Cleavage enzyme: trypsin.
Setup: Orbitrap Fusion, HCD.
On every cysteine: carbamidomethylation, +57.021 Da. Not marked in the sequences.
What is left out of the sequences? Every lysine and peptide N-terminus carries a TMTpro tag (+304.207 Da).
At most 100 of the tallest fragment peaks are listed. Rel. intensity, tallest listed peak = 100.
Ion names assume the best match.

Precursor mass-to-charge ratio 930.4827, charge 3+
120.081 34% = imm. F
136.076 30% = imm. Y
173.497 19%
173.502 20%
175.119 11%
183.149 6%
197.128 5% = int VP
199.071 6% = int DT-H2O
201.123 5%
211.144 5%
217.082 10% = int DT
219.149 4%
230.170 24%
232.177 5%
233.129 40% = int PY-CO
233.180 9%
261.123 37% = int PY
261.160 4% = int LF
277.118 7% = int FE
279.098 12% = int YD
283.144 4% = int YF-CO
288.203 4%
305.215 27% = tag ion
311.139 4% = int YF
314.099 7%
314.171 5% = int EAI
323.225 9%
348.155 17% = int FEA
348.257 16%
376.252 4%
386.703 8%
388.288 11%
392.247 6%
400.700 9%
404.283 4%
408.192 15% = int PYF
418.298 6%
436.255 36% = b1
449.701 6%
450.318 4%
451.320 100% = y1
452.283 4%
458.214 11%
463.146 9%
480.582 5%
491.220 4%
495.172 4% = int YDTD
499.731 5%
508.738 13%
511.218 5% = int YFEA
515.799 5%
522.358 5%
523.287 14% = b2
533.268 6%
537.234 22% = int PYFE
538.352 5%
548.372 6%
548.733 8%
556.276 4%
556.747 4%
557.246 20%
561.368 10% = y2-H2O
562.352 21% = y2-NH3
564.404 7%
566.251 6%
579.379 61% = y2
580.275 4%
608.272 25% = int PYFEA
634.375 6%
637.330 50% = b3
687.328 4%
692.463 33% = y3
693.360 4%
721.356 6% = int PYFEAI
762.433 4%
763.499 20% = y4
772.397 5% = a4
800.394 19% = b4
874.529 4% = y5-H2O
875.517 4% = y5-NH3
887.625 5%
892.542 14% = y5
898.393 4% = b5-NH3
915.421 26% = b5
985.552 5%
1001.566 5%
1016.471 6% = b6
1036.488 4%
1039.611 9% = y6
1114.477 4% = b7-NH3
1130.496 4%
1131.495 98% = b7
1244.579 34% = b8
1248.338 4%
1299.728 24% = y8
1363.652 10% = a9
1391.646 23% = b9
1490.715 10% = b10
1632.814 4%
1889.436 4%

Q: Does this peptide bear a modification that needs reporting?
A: No.

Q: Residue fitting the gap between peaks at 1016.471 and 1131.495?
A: The step is 115.024; aspartate (D) has residue mass 115.027 and matches it.

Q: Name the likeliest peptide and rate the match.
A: MSNYDTDLFVPYFEAIQK
ID confidence: near certain

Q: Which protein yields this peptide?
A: Alanine--tRNA ligase, cytoplasmic (Aars1, P50475), residues 255 to 272.

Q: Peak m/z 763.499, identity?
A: m/z 763.499: y4, the last 4 residues (AIQK), charge 1+.

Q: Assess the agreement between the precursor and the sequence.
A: The calculated m/z comes out at 930.4832, for an error of -0.6 ppm.